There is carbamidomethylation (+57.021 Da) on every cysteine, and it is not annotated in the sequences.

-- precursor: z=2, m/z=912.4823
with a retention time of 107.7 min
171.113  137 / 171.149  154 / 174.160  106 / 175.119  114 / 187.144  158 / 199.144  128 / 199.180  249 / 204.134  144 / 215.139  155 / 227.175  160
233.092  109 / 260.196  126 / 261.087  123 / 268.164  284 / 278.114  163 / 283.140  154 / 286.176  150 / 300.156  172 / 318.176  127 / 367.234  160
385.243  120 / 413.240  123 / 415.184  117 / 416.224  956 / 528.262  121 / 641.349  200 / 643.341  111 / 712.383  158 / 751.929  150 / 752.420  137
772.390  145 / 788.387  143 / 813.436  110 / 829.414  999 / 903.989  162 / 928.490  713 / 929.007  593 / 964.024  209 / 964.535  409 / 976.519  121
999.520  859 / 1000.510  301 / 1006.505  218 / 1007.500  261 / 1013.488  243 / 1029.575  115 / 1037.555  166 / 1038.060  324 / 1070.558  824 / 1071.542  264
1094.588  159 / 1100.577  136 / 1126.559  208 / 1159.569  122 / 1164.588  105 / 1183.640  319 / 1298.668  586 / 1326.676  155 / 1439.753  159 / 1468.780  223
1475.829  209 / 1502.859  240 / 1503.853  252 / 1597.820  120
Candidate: LLEGLDLAAVGEQVPGSR, probability 90%
PTMs: none | Elemental formula: C79H134N22O27 | Error: -15.8 ppm | Matched intensity: 47% | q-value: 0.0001 | Measured neutral mass: 1822.950 Da | Stretches of unproven order: E12-V14, P15-S17
Explained peaks:
ion	m/z
y(8)	829.414
y(4)	416.224
y(10)	999.520
y(11)	1070.558
y(9)	928.490
y(13)	1298.668
y(12)	1183.640
a(2)	199.180
y(15)	1468.780
b(6)	641.349
internal LEG	300.156
precursor-NH3++	903.989
b(2)	227.175
y(7)	772.390
internal GL	171.113
b(4)	413.240
y(16)	1597.820
a(4)	385.243
internal EGLD	415.184
y(1)	175.119

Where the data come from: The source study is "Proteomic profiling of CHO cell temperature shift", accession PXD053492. The sample analysed here came from Cricetulus griseus. Sample conditions: strain: CHO-K1 (monoclonal antibody producing); material: cells; medium: SFM-II; treatment: temperature shift to 31 °C. Digestion was done with trypsin. Instrument: Orbitrap Eclipse (fragmentation by HCD).